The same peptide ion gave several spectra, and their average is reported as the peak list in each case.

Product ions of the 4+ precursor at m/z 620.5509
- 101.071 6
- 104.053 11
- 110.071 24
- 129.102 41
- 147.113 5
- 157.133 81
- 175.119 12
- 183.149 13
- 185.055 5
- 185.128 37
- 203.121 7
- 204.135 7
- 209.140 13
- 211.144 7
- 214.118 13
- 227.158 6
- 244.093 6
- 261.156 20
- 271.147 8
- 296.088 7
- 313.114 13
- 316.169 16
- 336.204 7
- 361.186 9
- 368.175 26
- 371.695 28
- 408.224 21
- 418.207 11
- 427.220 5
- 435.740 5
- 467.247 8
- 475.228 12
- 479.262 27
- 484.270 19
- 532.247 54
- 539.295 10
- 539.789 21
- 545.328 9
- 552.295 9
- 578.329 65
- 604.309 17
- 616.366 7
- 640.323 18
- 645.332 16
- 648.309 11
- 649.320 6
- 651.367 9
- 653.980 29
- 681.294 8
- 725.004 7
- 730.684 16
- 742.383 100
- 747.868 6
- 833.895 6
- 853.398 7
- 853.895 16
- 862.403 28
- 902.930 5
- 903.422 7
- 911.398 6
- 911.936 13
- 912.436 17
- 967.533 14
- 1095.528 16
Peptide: ALMVHVGGDNM(cam)SDQPKPLGGGGER (probable) or ALMVHVGGD(cam)NMSDQPKPLGGGGER (outside chance)
Too few site-determining ions to place the modification firmly.
Chemical formula: C102H167N33O35S2; Monoisotopic mass: 2478.1744 Da; Intensity explained: 55%; Cleavages seen: 13 of 23; From protein: Superoxide dismutase [Cu-Zn] (sodC, P0AGD1); Position in protein: 143-166
Fragment assignments, assuming the first:
- 175.12: y1
- 361.19: y3
- 418.21: y4
- 475.23: y5
- 532.25: y6
- 645.33: y7
- 742.38: y8
- 371.70: y8^2
- 435.74: y9^2
- 967.53: y10
- 484.27: y10^2
- 185.13: b2
- 316.17: b3
- 552.30: b5
- 651.37: b6
- 539.30: y11-18^2
- 539.79: y11-17^2
- 640.32: y13-18^2
- 157.13: a2
- 183.15: internal PL-28
- 211.14: internal PL
- 214.12: internal VGG
- 244.09: internal DQ
- 336.20: internal VHV
- 368.18: internal MVH
- 467.25: internal MVHV
- 101.07: immonium Q
- 104.05: immonium M
- 110.07: immonium H

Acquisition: Sample species: Escherichia coli. Fragmentation used: HCD.